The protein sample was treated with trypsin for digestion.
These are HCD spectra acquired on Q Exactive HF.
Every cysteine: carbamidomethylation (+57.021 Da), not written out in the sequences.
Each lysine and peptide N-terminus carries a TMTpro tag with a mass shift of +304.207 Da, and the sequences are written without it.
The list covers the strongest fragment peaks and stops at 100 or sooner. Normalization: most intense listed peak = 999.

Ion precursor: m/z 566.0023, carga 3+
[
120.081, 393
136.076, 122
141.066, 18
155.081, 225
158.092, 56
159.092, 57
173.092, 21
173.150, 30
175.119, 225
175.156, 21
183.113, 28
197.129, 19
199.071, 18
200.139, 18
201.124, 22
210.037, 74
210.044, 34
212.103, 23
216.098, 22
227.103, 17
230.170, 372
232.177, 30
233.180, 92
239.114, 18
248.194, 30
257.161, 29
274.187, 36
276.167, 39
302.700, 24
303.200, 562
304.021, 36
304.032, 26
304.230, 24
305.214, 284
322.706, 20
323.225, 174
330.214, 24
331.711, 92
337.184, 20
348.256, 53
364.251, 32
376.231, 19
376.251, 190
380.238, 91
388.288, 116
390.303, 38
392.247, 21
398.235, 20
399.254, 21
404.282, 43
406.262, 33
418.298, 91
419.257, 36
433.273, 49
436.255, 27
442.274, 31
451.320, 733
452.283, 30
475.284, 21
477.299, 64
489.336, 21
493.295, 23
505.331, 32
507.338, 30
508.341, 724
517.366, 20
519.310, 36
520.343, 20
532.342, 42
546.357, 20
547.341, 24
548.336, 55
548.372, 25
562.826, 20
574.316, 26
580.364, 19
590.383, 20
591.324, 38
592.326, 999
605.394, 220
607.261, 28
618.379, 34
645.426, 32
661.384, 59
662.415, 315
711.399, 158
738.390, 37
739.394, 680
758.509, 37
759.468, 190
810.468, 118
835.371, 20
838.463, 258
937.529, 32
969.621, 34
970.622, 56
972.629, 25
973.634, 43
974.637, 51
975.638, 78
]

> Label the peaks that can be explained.
592.33 = b3 | 451.32 = y1 | 508.34 = y2 | 739.39 = b4 | 303.20 = y3²⁺ | 120.08 = F immonium | 662.42 = y4 | 305.21 = cleaved tag | 838.46 = b5 | 155.08 = PG internal | 605.39 = y3 | 759.47 = y5 | 376.25 = b1 | 711.40 = a4 | 810.47 = a5 | 331.71 = y4²⁺ | 380.24 = y5²⁺ | 477.30 = b2 | 348.26 = a1 | 937.53 = b6 | 574.32 = b3-H2O | 212.10 = GPG internal | 197.13 = VP internal

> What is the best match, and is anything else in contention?
ATDFVVPGPGK, 0.99

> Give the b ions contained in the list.
b1, b2, b3, b4, b5 and b6.

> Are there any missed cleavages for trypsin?
Missed sites: 0.

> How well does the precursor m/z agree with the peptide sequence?
Calculated m/z: 566.0024; error: -0.1 ppm.

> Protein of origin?
Isocitrate dehydrogenase [NADP] cytoplasmic (Idh1, P41562), residues 141 to 151 (other genes whose proteins hold it: 1).